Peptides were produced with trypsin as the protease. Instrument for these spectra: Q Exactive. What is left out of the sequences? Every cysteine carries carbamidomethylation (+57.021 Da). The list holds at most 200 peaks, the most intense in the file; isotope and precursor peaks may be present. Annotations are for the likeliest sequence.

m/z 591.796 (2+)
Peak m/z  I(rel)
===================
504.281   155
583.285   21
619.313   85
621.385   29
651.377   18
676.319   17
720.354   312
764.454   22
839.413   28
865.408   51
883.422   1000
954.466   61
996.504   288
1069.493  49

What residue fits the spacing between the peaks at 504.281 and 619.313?
Gap of 115.032 observed, consistent with residue mass 115.027 for aspartate (D).

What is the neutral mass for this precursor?
1181.577 Da, i.e. (m/z − 1.00728) × 2.

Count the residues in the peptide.
Length: 9 residues.

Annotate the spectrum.
504.28 [y4], 619.31 [y5 +D], 720.35 [y6 +T], 883.42 [y7 +Y], 996.50 [y8 +L], 865.41 [y7-H2O], 583.29 [parent-NH3²⁺]

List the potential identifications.
WLYTDVTER (0.99)